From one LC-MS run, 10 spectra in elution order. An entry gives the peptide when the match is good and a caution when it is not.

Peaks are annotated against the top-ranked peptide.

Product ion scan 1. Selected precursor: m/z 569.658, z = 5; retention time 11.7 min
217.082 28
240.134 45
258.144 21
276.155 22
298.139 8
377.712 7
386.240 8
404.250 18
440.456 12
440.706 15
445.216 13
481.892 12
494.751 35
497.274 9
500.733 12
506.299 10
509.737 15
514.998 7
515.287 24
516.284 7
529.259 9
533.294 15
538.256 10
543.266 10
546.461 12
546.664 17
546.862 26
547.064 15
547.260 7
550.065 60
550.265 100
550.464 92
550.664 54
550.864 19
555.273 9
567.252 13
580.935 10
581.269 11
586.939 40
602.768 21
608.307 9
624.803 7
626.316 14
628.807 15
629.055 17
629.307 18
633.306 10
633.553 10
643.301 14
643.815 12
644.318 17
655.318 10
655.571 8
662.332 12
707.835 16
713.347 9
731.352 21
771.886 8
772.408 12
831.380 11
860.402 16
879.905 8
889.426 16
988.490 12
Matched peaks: no assignments
Interpretation: none found
Observed mass: 2843.254 Da

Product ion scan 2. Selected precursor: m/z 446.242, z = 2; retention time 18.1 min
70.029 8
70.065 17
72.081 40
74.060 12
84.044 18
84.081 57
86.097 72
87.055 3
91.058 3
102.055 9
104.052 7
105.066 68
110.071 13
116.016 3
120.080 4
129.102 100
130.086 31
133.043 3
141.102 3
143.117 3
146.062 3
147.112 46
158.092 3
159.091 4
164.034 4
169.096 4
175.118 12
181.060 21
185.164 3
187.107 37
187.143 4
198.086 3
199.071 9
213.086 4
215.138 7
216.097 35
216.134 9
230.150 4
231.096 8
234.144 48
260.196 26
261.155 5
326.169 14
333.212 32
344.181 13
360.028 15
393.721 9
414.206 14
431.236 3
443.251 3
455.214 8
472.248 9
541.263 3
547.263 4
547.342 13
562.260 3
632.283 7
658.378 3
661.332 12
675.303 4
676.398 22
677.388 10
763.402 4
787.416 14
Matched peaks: {"147.112": "y1 +K", "234.144": "y2 +S", "333.212": "y3 +V", "547.342": "y5 +TI", "216.097": "b2 +SQ", "129.102": "y1-H2O", "130.086": "y1-NH3", "216.134": "y2-H2O", "215.138": "y4-NH3++", "658.378": "y6-H2O", "787.416": "y7-NH3", "393.721": "y7-H2O++", "198.086": "b2-H2O", "199.071": "b2-NH3", "541.263": "b5-H2O", "326.169": "ETI-H2O internal", "344.181": "ETI internal", "443.251": "ETIV internal", "72.081": "Imm-V", "74.060": "Imm-T", "84.044": "Imm-E-H2O", "84.081": "Imm-K-NH3", "86.097": "Imm-L/I", "102.055": "Imm-E"}
Interpretation: SQETIVSK (0.90)
Theoretical neutral mass: 890.4709 Da
Matched intensity: 61%
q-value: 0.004
Observed mass: 890.469 Da

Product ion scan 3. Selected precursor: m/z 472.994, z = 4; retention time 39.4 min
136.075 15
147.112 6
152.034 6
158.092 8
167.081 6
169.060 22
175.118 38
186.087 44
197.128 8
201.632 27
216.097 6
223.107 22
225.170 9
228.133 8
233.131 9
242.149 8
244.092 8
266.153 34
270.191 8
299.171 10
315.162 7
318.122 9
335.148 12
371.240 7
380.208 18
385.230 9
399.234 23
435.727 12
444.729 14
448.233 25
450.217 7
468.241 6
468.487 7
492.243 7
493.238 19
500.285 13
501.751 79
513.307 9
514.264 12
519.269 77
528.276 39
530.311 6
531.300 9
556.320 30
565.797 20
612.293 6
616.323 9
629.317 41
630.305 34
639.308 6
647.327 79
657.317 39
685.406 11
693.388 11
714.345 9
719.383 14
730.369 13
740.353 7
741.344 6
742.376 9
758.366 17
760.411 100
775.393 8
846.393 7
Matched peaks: no assignments
Interpretation: no reliable match
Observed mass: 1887.947 Da

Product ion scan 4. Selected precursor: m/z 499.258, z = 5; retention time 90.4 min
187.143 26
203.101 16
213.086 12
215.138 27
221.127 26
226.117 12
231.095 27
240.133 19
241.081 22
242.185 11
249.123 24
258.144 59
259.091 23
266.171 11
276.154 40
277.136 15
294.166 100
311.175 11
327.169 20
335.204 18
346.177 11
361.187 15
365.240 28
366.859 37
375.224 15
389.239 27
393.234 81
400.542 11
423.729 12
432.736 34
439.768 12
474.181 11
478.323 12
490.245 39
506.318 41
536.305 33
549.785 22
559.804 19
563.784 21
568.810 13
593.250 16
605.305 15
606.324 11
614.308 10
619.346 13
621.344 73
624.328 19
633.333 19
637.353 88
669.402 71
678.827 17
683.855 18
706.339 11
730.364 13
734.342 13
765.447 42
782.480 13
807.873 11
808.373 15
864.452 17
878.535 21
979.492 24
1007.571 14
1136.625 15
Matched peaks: no assignments
Interpretation: unidentified
Observed mass: 2491.254 Da

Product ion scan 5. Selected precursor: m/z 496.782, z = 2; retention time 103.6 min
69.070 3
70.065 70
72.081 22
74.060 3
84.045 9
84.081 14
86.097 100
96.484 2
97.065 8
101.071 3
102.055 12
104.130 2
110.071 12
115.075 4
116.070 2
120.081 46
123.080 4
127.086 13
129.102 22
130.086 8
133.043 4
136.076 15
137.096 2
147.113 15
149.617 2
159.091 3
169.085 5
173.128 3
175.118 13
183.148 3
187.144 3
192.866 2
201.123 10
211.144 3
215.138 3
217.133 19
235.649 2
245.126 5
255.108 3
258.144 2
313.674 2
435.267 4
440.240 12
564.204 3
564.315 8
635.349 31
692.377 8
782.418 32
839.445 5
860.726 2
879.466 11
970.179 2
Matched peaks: {"175.118": "y1 +R", "635.349": "y5", "782.418": "y6 +F", "879.466": "y7 +P", "440.240": "y7++", "211.144": "b2 +IP", "183.148": "a2", "173.128": "SI-CO internal", "201.123": "SI internal", "217.133": "PF-CO internal", "245.126": "PF internal", "70.065": "Imm-P", "86.097": "Imm-L/I", "120.081": "Imm-F", "136.076": "Imm-Y"}
Interpretation: IPFYSIPR (0.35)
Observed mass: 991.549 Da

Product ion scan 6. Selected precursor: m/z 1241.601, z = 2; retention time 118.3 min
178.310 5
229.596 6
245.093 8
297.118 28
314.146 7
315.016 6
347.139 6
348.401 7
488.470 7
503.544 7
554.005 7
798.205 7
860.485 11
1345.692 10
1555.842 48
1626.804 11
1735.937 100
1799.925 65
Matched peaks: no assignments
Interpretation: no confident match
Observed mass: 2481.187 Da

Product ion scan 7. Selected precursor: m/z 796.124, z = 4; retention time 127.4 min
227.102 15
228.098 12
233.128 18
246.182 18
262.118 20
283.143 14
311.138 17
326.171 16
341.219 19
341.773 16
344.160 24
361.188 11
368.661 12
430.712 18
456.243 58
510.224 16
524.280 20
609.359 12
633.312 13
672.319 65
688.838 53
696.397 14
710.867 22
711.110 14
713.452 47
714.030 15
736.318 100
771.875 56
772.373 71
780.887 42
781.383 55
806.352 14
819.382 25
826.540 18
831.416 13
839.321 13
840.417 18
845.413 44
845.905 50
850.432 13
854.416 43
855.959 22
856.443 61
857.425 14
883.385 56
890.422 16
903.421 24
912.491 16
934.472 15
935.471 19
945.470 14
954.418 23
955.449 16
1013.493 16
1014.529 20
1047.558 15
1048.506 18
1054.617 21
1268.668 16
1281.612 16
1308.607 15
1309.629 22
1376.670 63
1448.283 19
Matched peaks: no assignments
Interpretation: no confident match
Observed mass: 3180.467 Da

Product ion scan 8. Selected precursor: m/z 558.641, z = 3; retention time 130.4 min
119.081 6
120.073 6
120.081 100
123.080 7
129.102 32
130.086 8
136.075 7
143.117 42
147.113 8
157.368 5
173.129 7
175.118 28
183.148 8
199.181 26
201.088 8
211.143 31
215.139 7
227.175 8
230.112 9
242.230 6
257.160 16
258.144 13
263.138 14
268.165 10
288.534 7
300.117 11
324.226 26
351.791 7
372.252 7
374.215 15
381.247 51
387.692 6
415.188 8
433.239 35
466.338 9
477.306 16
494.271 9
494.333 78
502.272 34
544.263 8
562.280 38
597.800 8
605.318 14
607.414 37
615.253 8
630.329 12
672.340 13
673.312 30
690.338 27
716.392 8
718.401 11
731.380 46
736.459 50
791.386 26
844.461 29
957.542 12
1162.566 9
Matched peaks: no assignments
Interpretation: none found
Observed mass: 1672.901 Da

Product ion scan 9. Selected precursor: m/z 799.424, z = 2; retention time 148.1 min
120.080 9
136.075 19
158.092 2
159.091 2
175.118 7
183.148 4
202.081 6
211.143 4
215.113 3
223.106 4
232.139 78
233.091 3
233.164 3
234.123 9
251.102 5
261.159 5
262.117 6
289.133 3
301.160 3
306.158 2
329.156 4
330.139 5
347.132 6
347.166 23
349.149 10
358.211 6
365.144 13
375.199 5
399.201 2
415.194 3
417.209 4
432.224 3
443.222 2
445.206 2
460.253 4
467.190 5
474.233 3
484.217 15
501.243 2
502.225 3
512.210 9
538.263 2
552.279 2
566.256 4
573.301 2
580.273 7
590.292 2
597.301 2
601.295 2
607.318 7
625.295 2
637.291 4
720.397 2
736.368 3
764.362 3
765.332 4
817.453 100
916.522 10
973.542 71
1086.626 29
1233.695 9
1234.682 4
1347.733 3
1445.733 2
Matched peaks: no assignments
Interpretation: no reliable match
Observed mass: 1596.833 Da

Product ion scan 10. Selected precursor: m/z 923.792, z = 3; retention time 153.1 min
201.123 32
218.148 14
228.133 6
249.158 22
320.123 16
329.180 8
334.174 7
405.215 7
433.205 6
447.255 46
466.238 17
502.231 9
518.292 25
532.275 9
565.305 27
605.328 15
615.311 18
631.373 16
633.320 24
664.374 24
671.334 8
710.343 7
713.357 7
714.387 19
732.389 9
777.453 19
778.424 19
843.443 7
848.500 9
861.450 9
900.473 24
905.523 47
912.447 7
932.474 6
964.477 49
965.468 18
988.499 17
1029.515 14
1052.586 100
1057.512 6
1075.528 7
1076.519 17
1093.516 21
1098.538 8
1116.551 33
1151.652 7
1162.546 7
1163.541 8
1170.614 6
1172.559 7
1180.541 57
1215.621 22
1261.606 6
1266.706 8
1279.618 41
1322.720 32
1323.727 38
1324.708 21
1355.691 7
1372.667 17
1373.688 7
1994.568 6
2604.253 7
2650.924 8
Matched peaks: no assignments
Interpretation: no reliable match
Observed mass: 2768.354 Da

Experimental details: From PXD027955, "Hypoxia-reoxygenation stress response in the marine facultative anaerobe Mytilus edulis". Species sampled: Mytilus edulis. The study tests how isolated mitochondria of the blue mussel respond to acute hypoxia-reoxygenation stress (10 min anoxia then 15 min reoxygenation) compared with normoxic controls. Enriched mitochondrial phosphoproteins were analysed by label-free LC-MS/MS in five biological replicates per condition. Digestive gland mitochondria; Pro-Q Diamond phosphoprotein enrichment; short SDS-PAGE, in-gel reduction, alkylation, trypsin digestion, StageTip cleanup; nano-LC reversed phase ESI-MS/MS on Q Exactive Plus, label-free. Cleavage enzyme: trypsin.